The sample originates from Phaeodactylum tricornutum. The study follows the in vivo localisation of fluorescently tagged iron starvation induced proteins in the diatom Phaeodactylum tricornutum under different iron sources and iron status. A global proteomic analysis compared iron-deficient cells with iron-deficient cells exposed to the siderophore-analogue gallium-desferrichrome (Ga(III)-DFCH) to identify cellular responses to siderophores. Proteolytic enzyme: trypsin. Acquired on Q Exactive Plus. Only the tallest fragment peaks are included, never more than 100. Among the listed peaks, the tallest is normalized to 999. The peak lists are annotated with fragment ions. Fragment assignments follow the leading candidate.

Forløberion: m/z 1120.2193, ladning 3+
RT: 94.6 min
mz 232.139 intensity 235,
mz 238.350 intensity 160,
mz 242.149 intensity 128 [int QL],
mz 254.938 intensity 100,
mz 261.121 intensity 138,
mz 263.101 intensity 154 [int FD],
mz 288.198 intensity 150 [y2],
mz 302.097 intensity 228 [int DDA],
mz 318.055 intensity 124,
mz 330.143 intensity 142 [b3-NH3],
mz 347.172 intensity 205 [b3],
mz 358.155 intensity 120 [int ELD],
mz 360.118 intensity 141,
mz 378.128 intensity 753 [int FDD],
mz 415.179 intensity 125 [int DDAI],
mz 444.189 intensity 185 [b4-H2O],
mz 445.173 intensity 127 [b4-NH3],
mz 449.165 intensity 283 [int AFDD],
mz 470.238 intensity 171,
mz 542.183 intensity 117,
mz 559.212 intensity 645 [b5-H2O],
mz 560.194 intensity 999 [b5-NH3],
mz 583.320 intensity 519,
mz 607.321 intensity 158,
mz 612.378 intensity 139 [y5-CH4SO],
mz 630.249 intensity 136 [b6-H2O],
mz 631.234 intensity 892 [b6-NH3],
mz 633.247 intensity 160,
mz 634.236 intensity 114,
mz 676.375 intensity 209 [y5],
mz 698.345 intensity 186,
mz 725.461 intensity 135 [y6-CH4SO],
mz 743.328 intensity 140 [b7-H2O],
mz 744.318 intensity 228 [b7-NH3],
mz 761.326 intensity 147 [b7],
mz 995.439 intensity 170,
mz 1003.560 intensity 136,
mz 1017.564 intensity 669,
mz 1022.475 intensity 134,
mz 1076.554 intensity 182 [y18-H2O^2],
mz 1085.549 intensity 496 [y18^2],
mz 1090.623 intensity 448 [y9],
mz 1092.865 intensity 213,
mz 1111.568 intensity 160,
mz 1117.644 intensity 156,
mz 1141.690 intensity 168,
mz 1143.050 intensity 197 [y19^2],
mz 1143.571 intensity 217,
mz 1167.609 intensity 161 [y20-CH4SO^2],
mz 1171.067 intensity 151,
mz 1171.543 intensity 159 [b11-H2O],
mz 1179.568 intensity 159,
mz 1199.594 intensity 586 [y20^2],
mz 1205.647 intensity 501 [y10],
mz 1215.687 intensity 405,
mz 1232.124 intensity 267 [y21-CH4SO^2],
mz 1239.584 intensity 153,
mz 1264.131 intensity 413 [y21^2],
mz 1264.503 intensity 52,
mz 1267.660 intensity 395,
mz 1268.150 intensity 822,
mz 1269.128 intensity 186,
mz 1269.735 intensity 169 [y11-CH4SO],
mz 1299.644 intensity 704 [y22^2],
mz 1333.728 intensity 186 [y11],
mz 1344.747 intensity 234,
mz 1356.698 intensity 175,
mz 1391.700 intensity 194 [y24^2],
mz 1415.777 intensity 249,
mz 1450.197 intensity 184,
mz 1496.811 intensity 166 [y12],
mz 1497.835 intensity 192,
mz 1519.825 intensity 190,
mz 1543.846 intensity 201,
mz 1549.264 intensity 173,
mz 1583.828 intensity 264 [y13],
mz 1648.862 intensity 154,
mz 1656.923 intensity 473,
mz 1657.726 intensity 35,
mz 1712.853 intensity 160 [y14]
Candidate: QAFDDAIAELDTLNEESYKDSTLIM(+15.99)QLLR [99%]
PTMs: oxidation on M25 | Error: +2.2 ppm | Share of listed intensity explained: 56% | Bonds covered: 15 of 28 | Taxon: Phaeodactylum tricornutum | Measured neutral mass: 3357.636 Da